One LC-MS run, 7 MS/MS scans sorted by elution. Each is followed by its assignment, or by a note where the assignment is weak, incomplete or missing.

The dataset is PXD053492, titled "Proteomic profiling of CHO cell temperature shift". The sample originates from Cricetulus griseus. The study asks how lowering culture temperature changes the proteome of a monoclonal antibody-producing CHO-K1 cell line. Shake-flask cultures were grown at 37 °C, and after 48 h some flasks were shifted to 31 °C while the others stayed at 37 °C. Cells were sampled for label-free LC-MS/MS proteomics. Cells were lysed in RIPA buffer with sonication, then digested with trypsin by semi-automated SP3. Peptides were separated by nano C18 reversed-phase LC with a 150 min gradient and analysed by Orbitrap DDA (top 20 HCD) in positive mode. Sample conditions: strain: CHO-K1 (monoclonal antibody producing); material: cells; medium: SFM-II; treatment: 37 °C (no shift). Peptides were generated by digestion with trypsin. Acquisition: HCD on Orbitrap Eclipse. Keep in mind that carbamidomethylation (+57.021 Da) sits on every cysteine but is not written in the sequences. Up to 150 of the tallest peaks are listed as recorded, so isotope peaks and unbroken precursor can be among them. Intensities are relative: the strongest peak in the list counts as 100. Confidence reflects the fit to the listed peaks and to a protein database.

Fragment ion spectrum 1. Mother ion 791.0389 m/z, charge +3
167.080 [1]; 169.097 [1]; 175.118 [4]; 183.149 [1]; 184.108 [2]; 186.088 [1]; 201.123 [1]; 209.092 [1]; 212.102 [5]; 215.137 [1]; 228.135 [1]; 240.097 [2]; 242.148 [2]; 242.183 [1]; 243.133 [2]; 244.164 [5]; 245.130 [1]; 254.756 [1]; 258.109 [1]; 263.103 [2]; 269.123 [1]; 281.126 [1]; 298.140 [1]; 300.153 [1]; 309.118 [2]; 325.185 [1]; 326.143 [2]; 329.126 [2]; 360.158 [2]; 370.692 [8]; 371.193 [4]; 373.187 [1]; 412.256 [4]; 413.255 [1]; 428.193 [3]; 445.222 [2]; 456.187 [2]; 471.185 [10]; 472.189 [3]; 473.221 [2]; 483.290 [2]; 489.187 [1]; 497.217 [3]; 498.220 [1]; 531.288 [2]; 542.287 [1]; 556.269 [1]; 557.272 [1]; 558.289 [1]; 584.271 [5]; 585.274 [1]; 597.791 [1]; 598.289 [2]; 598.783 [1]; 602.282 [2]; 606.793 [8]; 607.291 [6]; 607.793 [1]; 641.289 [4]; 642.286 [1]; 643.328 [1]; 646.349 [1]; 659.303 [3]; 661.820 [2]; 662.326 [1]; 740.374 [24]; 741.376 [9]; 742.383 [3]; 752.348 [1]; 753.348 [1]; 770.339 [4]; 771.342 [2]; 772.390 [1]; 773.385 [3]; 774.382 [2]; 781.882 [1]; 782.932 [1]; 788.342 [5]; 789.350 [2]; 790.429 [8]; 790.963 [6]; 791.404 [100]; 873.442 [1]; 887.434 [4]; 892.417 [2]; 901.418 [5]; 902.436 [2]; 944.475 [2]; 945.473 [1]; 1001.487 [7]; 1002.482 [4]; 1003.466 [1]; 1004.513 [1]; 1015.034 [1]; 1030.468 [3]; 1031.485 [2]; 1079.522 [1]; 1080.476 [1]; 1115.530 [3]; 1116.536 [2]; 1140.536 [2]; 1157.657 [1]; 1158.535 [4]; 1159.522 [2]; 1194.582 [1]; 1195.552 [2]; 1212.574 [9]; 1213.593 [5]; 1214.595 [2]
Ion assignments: 244.164 [y2], 412.256 [y4], 483.290 [y5], 242.148 [y5++], 643.328 [y6], 740.374 [y7], 370.692 [y7++], 887.434 [y8], 944.475 [y9], 1001.487 [y10], 1115.530 [y11], 1212.574 [y12], 606.793 [y12++], 489.187 [b4], 602.282 [b5], 659.303 [b6], 788.342 [b7], 901.418 [b8], 1030.468 [b9], 1158.535 [b10], 1195.552 [y12-NH3], 598.289 [y12-NH3++], 209.092 [b2-H2O], 471.185 [b4-H2O], 584.271 [b5-H2O], 641.289 [b6-H2O], 770.339 [b7-H2O], 1140.536 [b10-H2O], 169.097 [internal AP], 184.108 [internal PN-CO], 212.102 [internal PN], 215.137 [internal EL-CO], 240.097 [internal EQ-H2O], 243.133 [internal EL], 245.130 [internal PF], 258.109 [internal EQ], 263.103 [internal FD], 269.123 [internal PNG], 300.153 [internal LGE], 326.143 [internal PNGG], 329.126 [internal PCA], 371.193 [internal LEQ], 497.217 [internal PCAPA], 413.255 [y4 13C], 472.189 [b4-H2O 13C], 498.220 [internal PCAPA 13C], 585.274 [b5-H2O 13C], 607.291 [y12++ 13C], 607.793 [y12++ 13C2], 741.376 [y7 13C], 742.383 [y7 13C2], 771.342 [b7-H2O 13C], 789.350 [b7 13C], 945.473 [y9 13C], 1002.482 [y10 13C], 1116.536 [y11 13C]
Ranking:
1. EPFDLGELEQPNGGFPCAPAPK via the M+1 peak - 99%
Observed mass: 2370.095 Da (M+1 peak)

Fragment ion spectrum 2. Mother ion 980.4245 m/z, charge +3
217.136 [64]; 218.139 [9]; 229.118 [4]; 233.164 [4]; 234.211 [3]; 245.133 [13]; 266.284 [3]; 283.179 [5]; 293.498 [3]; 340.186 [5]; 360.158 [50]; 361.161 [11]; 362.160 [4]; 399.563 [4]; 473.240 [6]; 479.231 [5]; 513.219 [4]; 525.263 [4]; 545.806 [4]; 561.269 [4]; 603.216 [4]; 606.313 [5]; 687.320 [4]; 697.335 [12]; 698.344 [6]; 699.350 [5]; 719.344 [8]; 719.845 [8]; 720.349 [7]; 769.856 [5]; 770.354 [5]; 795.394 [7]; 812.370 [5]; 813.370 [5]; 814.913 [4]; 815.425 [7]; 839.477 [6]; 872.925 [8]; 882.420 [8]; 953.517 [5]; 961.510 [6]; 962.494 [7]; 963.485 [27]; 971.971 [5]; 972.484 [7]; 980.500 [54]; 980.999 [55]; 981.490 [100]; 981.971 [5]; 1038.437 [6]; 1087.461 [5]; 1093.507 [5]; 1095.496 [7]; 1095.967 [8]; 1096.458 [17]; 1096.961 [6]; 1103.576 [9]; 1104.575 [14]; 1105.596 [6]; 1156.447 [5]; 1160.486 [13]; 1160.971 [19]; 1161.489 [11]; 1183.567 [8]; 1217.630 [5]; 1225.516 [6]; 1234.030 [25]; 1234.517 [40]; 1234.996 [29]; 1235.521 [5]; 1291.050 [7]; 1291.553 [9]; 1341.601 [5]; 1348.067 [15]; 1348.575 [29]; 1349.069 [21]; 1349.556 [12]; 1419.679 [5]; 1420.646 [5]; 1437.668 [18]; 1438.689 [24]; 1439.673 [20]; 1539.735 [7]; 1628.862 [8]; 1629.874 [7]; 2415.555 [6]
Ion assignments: 479.231 [y4], 697.335 [y6], 812.370 [y7], 1437.668 [y13], 719.344 [y13++], 769.856 [y14++], 1038.437 [y18++], 1095.967 [y19++], 1160.486 [y20++], 1234.030 [y21++], 1348.067 [y23++], 245.133 [b2], 360.158 [b3], 473.240 [b4], 1419.679 [y13-H2O], 1420.646 [y13-NH3], 1087.461 [y19-NH3++], 1225.516 [y21-NH3++], 217.136 [a2], 283.179 [internal PGK], 218.139 [a2 13C], 361.161 [b3 13C], 698.344 [y6 13C], 699.350 [y6 13C2], 719.845 [y13++ 13C], 720.349 [y13++ 13C2], 770.354 [y14++ 13C], 1348.575 [y23++ 13C], 1349.069 [y23++ 13C2]
Ranking:
1. MIDIFEDDN(+0.98)CFTPGKDDIDFASNMK - 85%
2. something unlisted - 15%
Observed mass: 2938.252 Da

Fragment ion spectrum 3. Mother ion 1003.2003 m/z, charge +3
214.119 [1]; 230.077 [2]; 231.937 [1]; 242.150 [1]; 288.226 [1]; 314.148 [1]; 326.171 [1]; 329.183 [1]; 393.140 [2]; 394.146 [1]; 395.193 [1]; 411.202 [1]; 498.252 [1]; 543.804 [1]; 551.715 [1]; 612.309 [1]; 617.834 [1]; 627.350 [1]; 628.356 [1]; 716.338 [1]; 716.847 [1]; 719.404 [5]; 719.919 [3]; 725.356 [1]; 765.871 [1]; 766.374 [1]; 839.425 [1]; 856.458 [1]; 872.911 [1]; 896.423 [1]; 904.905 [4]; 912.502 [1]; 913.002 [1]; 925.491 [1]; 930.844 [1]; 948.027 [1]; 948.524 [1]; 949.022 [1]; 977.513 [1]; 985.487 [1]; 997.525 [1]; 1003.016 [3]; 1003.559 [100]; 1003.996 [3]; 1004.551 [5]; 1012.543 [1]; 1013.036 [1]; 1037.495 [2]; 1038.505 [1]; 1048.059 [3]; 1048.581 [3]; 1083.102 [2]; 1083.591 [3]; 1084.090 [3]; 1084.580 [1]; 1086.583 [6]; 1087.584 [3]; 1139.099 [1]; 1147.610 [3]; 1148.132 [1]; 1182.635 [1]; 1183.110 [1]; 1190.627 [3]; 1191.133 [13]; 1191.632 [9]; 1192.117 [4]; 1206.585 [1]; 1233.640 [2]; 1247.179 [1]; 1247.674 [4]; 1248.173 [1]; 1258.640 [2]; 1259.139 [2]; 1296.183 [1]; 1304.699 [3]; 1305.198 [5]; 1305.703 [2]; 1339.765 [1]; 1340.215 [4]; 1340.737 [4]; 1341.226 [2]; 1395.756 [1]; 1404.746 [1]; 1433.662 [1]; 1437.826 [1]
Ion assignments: 1437.826 [y13], 719.404 [y13++], 912.502 [y17++], 948.027 [y18++], 1012.543 [y19++], 1048.059 [y20++], 1083.591 [y21++], 1147.610 [y22++], 1191.133 [y23++], 1247.674 [y24++], 1304.699 [y25++], 1340.215 [y26++], 329.183 [b3], 627.350 [b6], 1139.099 [y22-NH3++], 1182.635 [y23-NH3++], 1296.183 [y25-NH3++], 1395.756 [y27-NH3++], 997.525 [precursor-NH3+++], 242.150 [internal LQ], 314.148 [internal QAN], 628.356 [b6 13C], 913.002 [y17++ 13C], 948.524 [y18++ 13C], 949.022 [y18++ 13C2], 1013.036 [y19++ 13C], 1084.090 [y21++ 13C], 1191.632 [y23++ 13C], 1248.173 [y24++ 13C], 1305.198 [y25++ 13C], 1305.703 [y25++ 13C2]
Ranking:
1. SLQANISQAAQ(+0.98)AISADPSRAPQALEILSR - 55%
2. SLQANISQAAQAISADPSRAPQ(+0.98)ALEILSR - 20%
3. something unlisted - 25%
Observed mass: 3006.579 Da

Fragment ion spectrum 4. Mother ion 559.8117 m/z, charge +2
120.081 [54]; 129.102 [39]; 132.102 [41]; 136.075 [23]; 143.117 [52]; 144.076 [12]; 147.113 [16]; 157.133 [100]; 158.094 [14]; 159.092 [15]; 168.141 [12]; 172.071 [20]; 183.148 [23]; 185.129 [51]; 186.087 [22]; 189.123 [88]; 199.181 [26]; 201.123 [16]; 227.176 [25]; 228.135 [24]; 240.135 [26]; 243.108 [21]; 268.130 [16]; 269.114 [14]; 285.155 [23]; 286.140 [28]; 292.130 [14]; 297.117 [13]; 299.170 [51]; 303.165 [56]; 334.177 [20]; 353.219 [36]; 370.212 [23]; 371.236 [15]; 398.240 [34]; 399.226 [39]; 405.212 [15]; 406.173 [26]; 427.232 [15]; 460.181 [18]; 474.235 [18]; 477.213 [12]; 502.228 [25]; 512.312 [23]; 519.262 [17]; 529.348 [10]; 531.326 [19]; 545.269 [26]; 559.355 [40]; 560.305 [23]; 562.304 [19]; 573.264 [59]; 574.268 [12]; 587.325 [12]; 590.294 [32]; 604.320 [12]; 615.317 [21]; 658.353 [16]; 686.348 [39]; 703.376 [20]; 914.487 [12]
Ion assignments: 132.102 [y1], 189.123 [y2], 303.165 [y3], 185.129 [b2], 299.170 [b3], 370.212 [b4], 427.232 [b5], 590.294 [b6], 703.376 [b7], 285.155 [y3-H2O], 286.140 [y3-NH3], 398.240 [y4-H2O], 399.226 [y4-NH3], 512.312 [y5-NH3], 573.264 [b6-NH3], 686.348 [b7-NH3], 157.133 [a2], 144.076 [internal NG-CO], 158.094 [internal NA-CO], 172.071 [internal NG], 186.087 [internal NA], 199.181 [internal IL-CO], 227.176 [internal IL], 228.135 [internal LN], 243.108 [internal NAG], 292.130 [internal AGY], 334.177 [internal GYI], 405.212 [internal AGYI], 406.173 [internal NAGY], 136.075 [imm(Y)], 574.268 [b6-NH3 13C]
Ranking:
1. ALNAGYILNGL - 99%
Observed mass: 1117.609 Da

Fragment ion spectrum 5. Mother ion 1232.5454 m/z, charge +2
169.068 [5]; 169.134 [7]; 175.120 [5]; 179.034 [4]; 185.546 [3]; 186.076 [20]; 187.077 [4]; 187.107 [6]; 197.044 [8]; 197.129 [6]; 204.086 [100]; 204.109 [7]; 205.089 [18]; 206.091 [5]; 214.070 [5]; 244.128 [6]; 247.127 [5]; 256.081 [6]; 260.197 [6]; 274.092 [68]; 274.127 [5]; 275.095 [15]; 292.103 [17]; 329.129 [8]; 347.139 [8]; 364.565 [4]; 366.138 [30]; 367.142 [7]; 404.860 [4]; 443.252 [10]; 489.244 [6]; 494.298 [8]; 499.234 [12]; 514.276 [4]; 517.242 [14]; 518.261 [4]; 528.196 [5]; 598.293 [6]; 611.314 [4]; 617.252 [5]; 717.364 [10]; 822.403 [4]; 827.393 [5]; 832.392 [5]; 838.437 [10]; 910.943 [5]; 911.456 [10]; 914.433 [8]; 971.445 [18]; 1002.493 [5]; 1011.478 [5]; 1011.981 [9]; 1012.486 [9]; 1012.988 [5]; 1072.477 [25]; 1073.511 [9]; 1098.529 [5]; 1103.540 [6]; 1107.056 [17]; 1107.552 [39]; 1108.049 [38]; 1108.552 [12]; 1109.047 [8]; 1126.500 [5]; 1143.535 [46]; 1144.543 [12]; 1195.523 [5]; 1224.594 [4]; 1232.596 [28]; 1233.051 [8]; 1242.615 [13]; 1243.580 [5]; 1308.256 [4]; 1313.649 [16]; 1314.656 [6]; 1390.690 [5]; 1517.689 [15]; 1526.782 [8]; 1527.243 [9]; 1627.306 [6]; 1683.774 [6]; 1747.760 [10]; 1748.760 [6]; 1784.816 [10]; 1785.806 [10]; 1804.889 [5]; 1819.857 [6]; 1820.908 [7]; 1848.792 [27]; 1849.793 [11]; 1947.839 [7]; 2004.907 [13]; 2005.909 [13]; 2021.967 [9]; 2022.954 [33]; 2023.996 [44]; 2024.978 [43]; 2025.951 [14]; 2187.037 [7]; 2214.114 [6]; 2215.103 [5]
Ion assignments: 260.197 [y2], 494.298 [y4], 827.393 [y6], 914.433 [y7], 971.445 [y8], 1072.477 [y9], 1143.535 [y10], 1242.615 [y11], 1313.649 [y12], 1517.689 [y14], 1747.760 [y16], 1848.792 [y17], 1947.839 [y18], 2004.907 [y19], 187.107 [b2], 347.139 [b3], 517.242 [b5], 717.364 [b7], 832.392 [b8], 1126.500 [y10-NH3], 1224.594 [y11-H2O], 329.129 [b3-H2O], 499.234 [b5-H2O], 598.293 [b6-H2O], 1144.543 [y10 13C], 1314.656 [y12 13C], 1748.760 [y16 13C], 1849.793 [y17 13C], 2005.909 [y19 13C]
Ranking:
1. VSCLGVTDDGM(+15.99)AVATGSW(+31.99)DSFLK - 85%
2. something unlisted - 15%
Observed mass: 2463.076 Da

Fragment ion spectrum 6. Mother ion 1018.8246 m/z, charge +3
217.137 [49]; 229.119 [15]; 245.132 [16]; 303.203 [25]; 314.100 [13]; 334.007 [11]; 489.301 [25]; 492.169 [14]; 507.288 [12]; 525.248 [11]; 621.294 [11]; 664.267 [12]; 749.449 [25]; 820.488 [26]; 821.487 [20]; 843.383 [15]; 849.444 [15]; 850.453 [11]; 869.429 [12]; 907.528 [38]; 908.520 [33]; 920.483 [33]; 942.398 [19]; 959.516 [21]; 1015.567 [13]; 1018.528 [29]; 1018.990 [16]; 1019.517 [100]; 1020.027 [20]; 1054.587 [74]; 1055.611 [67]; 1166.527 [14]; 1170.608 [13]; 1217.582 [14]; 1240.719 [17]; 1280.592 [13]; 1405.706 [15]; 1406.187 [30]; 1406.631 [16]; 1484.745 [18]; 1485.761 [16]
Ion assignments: 303.203 [y3], 489.301 [y5], 749.449 [y7], 820.488 [y8], 907.528 [y9], 1054.587 [y10], 1484.745 [y14], 245.132 [b2], 942.398 [b16-NH3++], 217.137 [a2], 229.119 [internal LD], 492.169 [internal DNFD], 821.487 [y8 13C], 1485.761 [y14 13C]
Ranking:
1. MLDNFDCFGDKLLDESVFSAFLSVVGK via the M+1 peak - 85%
2. something unlisted - 15%
Observed mass: 3053.452 Da (M+1 peak)

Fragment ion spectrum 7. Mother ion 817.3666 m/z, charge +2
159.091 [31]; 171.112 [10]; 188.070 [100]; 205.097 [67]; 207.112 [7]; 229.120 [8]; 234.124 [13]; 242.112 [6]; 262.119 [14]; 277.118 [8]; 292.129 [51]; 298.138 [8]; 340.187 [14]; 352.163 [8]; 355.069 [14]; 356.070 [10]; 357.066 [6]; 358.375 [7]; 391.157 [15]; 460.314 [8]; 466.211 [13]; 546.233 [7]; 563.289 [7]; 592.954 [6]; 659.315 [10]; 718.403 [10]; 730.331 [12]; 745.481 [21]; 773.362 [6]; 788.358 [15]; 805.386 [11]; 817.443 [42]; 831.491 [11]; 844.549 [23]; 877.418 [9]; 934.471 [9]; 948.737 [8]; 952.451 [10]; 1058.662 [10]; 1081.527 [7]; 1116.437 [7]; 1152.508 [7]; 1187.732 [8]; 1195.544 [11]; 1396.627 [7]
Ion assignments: 292.129 [y2], 205.097 [b2], 352.163 [b3], 466.211 [b4], 805.386 [b7], 952.451 [b8], 1195.544 [b10], 546.233 [b5-NH3], 659.315 [b6-NH3], 788.358 [b7-NH3], 340.187 [internal PLE], 391.157 [internal FEN], 159.091 [imm(W)]
Ranking:
1. FGFNPLEFENFSW - 99%
Observed mass: 1632.719 Da